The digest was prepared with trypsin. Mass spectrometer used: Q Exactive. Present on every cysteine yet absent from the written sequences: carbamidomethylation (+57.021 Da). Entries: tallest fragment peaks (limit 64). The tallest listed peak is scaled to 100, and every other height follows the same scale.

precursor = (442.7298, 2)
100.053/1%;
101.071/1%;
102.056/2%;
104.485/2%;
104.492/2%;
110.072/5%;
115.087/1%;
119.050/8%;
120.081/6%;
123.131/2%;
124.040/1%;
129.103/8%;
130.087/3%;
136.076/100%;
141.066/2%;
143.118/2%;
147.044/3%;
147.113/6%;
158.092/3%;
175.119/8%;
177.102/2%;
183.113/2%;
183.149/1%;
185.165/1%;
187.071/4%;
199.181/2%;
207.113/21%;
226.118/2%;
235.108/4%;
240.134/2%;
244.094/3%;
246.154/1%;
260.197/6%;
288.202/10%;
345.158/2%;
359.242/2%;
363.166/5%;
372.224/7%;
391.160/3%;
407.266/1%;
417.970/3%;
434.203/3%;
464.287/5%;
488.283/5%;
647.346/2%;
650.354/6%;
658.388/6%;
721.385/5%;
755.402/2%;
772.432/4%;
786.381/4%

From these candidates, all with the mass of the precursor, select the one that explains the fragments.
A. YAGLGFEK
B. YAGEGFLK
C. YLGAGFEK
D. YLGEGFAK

The answer is YAGEGFLK, option B. Matching b and y ions: 4 for A, 7 for B, 2 for C and 2 for D.

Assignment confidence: secure
Annotated peaks: 136.076 = imm(Y), 207.113 = a2, 129.103 = y1-H2O, 147.113 = y1, 650.354 = y6, 260.197 = y2, 120.081 = imm(F), 721.385 = y7, 464.287 = y4, 187.071 = int(GE), 235.108 = b2, 244.094 = int(GEG), 391.160 = int(GEGF), 130.087 = y1-NH3, 102.056 = imm(E), 407.266 = y3
Likely interfering peptide: LNGIEIAR (2+, m/z 443.26): 175.119 = y1, 246.154 = y2, 359.242 = y3, 488.283 = y4, 658.388 = y6, 772.432 = y7